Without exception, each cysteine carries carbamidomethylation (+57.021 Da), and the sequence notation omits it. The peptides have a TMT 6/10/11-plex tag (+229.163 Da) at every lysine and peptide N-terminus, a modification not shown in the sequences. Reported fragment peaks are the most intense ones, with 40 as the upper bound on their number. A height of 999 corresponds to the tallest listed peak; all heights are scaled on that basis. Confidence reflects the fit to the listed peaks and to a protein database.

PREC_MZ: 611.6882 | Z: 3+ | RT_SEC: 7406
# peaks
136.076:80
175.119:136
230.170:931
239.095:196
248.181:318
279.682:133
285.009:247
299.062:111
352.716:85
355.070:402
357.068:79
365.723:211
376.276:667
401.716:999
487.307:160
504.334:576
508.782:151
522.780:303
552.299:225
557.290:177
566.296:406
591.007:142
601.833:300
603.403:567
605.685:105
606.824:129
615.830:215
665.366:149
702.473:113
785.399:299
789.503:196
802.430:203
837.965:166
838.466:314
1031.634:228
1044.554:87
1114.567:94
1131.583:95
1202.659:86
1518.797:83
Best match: TAREDLESVVQK [confident, 99%]
Modifications: only the fixed ones | Chemical formula: C73[13C]8H139N19[15N]2O26 | Theoretical neutral mass: 1832.0409 Da | Precursor error: +1.0 ppm | Explained intensity: 67% | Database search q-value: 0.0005 | Observed mass: 1832.043 Da | Residues the ladder does not order: T1-R3, E4-D5, L6-E7
Matched peaks:
230.170  intact tag
279.682  b3++
376.276  y1
401.716  b5++
487.307  y2-NH3
504.334  y2
522.780  b7++
557.290  b8-H2O++
566.296  b8++
603.403  y3
605.685  precursor-H2O+++
606.824  b9-H2O++
615.830  b9++
665.366  b10++
702.473  y4
785.399  b5-NH3
789.503  y5
802.430  b5
1031.634  y7
1044.554  b7
1114.567  b8-NH3
1131.583  b8

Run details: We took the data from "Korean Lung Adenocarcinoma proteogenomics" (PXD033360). The sample material stems from Homo sapiens. Experimental condition: material: lung tissue; clinical group: never-smoker lung adenocarcinoma without EGFR or ALK alteration; extract: tryptic peptides, high-pH reversed-phase fraction, global proteome; fraction: 7. The proteins underwent trypsin digestion. The fragmentation method was HCD, and the measurements were made on Q Exactive.